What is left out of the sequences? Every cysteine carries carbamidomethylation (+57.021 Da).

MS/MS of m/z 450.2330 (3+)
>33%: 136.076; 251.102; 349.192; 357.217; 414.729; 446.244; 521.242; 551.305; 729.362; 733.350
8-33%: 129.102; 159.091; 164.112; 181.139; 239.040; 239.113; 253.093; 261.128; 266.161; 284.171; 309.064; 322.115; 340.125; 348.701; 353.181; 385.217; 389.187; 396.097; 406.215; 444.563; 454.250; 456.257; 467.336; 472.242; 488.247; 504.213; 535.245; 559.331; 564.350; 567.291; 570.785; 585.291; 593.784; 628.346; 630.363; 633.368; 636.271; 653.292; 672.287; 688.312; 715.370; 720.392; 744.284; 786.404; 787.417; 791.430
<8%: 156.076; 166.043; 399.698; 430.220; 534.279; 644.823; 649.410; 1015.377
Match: R[Label:13C(6)]GADDDR[Label:13C(6)]PSWR[Label:13C(6)]
Confidence: 99%
Modified residues: a heavy SILAC label on R1, a heavy SILAC label on R7 and a heavy SILAC label on R11; Molecular formula: C36[13C]18H83N21O19; Precursor error: -0.5 ppm; Matched intensity: 41%; Backbone bonds with an ion: 7 of 10; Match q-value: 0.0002; Organism: Homo sapiens; Measured neutral mass: 1347.677 Da; Order not fixed by the main ion series: G2-D4, S9-W10
Peak identities: 181.139: y1, 454.250: y3, 551.305: y4, 357.217: y5^2+, 414.729: y6^2+, 472.242: y7^2+, 593.784: y10^2+, 406.215: b4, 521.242: b5, 261.128: b5^2+, 636.271: b6, 399.698: b7^2+, 164.112: y1-NH3, 534.279: y4-NH3, 348.701: y5-NH3^2+, 389.187: b4-NH3, 504.213: b5-NH3, 444.563: prec-NH3^3+, 159.091: immonium W

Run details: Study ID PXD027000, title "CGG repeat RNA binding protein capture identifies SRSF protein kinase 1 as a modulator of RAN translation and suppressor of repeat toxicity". Derived from Homo sapiens. The sample: strain: HEK293T; material: cells; extract: FLAG pull-down of PP7-tagged RNA. Digestion protease: trypsin. The instrument in this experiment was Orbitrap Fusion; ions were fragmented by HCD.